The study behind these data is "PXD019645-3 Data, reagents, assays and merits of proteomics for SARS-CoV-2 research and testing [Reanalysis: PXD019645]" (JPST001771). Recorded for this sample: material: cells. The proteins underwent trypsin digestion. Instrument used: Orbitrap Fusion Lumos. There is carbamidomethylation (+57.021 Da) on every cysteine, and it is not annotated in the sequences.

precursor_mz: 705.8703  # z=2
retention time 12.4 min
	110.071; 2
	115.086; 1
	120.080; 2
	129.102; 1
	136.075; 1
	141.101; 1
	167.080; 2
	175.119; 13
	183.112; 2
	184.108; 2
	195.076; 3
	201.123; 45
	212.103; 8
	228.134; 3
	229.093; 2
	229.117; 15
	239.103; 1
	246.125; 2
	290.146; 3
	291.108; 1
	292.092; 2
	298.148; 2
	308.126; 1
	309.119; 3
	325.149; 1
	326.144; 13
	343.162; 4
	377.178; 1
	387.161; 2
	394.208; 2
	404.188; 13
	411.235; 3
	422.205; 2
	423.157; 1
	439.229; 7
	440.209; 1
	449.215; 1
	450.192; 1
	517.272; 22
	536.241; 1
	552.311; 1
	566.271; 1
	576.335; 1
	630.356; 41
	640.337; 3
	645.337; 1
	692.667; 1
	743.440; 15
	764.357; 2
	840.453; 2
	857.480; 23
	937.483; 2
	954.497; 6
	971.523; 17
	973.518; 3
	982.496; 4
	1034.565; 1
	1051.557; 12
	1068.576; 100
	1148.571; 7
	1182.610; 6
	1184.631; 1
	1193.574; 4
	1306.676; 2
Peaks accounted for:
| m/z | ion |
|---|---|
| 175.119 | y1 |
| 184.108 | int. NP-CO |
| 201.123 | a2 |
| 212.103 | int. NP |
| 228.134 | int. LN |
| 229.093 | int. NN |
| 229.117 | b2 |
| 290.146 | y2 |
| 325.149 | b3-H2O |
| 326.144 | int. NPN |
| 343.162 | b3 |
| 387.161 | y3-NH3 |
| 404.188 | y3 |
| 422.205 | b4-H2O |
| 439.229 | int. LNPN |
| 440.209 | b4 |
| 517.272 | y4 |
| 536.241 | b5-H2O |
| 552.311 | int. PNNIL |
| 630.356 | y5 |
| 743.440 | y6 |
| 764.357 | b7-NH3 |
| 840.453 | y7-NH3 |
| 857.480 | y7 |
| 954.497 | y8-NH3 |
| 971.523 | y8 |
| 1051.557 | y9-NH3 |
| 1068.576 | y9 |
| 1182.610 | y10 |
Sequence: DLNPNNILLNDR - 99%
Mods: none
Molecular formula: C59H99N19O21
Share of listed intensity explained: 84%
Neutral mass: 1409.726 Da
Order not shown by the fragments: D1-L2